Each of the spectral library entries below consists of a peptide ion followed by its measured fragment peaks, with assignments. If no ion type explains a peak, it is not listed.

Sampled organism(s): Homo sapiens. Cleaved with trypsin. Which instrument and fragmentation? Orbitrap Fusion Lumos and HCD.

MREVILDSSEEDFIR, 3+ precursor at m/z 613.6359
120.080 17 imm. F
175.118 20 y1
199.180 24 int. IL-CO
201.123 10 int. EV-CO
217.082 9 int. SE
227.175 10 int. IL
229.118 17 int. EV
288.203 17 y2
435.271 18 y3
516.260 31 b4
550.299 33 y4
601.349 14 a5
629.343 100 b5
679.342 65 y5
742.430 28 b6
790.379 9 y6-H2O
808.386 45 y6
857.458 55 b7
895.418 31 y7
926.479 9 b8-H2O
944.489 15 b8
982.450 27 y8
1013.506 9 b9-H2O
1031.522 7 b9
1097.477 33 y9
Match confidence: 0.99

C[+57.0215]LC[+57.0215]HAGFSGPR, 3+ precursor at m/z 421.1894
110.071 34 imm. H
120.081 77 imm. F
133.043 35 a1
158.092 7 y1-NH3
175.119 27 y1
209.103 11 int. HA
246.127 74 a2
255.145 19 y2-NH3
270.102 15 int. C[+57.0215]H-CO
272.172 13 y2
274.122 11 b2
277.104 6 b4-H2O(2+)
286.109 22 b4(2+)
298.097 44 int. C[+57.0215]H
312.166 13 y3-NH3
329.193 39 y3
369.133 12 int. C[+57.0215]HA
399.199 8 y4-NH3
414.709 55 y8(2+)
416.225 90 y4
434.152 11 b3
485.719 11 y9-H2O(2+)
486.211 13 y9-NH3(2+)
494.724 33 y9(2+)
563.293 25 y5
571.212 8 b4
620.314 90 y6
691.351 100 y7
699.269 12 b6
828.409 24 y8
Match confidence: 0.99

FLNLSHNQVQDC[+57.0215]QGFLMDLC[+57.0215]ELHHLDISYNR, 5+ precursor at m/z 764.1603
120.081 100 imm. F
133.043 10 imm. C(cam)
175.119 6 y1
200.139 7 int. LN-CO
228.134 10 int. LN
233.165 84 a2
244.093 8 int. QD
261.160 26 b2
276.065 9 int. DC[+57.0215]
289.096 7 int. C[+57.0215]Q
360.158 6 int. LMD
375.203 13 b3
404.124 10 int. QDC[+57.0215]
452.225 7 y3
461.145 7 int. DC[+57.0215]QG
477.743 12 b8(2+)
509.259 7 y8(2+)
539.258 17 y4
577.789 10 y9(2+)
591.307 6 b10(2+)
634.331 6 y10(2+)
639.297 7 y15(3+)
648.820 7 b11(2+)
652.341 32 y5
767.368 23 y6
778.867 34 y12(2+)
812.865 10 b14-NH3(2+)
821.376 18 b14(2+)
826.419 6 b7
835.409 39 y13(2+)
880.453 26 y7
892.923 75 y14(2+)
949.438 6 y15-H2O(2+)
949.937 8 y15-NH3(2+)
954.480 21 b8
958.443 96 y15(2+)
1014.985 68 y16(2+)
1017.511 44 y8
1053.547 21 b9
1088.519 18 y17(2+)
1117.029 47 y18(2+)
1154.571 25 y9
1172.546 10 y19-NH3(2+)
1267.654 6 y10
1296.632 7 b11
1396.697 5 y11
Match confidence: 0.99